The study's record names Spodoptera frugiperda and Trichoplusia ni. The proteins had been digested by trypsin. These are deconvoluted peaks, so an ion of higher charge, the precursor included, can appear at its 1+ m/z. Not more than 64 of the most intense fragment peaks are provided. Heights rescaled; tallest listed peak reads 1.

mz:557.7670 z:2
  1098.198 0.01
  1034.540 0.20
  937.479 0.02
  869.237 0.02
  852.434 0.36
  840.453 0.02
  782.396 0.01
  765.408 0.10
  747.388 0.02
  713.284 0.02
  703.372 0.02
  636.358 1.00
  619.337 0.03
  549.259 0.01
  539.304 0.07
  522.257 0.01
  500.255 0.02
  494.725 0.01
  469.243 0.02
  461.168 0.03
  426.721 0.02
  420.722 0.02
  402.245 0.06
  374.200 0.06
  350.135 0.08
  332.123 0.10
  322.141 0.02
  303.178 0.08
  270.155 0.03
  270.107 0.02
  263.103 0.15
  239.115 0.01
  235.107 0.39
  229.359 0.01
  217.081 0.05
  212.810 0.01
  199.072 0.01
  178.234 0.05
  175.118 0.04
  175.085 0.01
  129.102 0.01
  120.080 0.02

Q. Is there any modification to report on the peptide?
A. No, nothing to report.

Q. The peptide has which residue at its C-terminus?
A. It is arginine (R).

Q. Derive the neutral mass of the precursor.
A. Computed: 1113.519 Da. Method: (m/z − 1.00728) × 2.

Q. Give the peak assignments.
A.
mz,ion
636.358,y5
235.107,a2
852.434,y7
263.103,b2
332.123,b3-H2O
765.408,y6
350.135,b3
303.178,y2
539.304,y4
402.245,y3
374.200,y6-H2O^2
217.081,SE internal
175.118,y1
461.168,b4-H2O
619.337,y5-NH3
270.155,y4^2
426.721,y7^2
500.255,y8^2
713.284,b6
747.388,y6-H2O
322.141,a3
120.080,F immonium
549.259,parent-NH3^2
199.072,SE-H2O internal

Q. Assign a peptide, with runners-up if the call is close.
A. {"DFSEPHVQR": "99%"}

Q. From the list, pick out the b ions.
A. b2, b3 and b6.